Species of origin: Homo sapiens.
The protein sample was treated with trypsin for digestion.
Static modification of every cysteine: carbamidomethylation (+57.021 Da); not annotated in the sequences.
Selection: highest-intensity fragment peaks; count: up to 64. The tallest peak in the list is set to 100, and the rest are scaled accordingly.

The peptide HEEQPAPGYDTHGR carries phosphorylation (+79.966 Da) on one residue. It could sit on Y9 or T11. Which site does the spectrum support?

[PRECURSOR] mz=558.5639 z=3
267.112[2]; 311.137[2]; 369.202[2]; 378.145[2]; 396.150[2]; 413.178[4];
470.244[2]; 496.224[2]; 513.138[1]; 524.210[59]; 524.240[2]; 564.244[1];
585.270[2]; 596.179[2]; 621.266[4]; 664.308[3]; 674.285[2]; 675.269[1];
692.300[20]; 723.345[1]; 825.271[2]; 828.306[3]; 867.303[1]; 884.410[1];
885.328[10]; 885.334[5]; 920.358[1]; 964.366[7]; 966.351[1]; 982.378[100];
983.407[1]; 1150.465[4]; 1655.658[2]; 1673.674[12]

The modification resides on Y9; written in full, HEEQPAPGY(+79.97)DTHGR. The ion evidence from y4 at 470.244 and y5 at 585.270 matches a modified Y9 and not a modification on T11.

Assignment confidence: confident, 99%
Labelled peaks:
b2	267.112
b5 2+	311.137
y3	369.202
b3-H2O	378.145
b3	396.150
y4	470.244
int PGY(+79.97)D	513.138
b4	524.210
y5	585.270
b5	621.266
a6	664.308
b6-H2O	674.285
b6-NH3	675.269
b6	692.300
y6	828.306
y7-H2O	867.303
y7	885.328
y8-H2O	964.366
y8	982.378
y10	1150.465
precursor	1673.674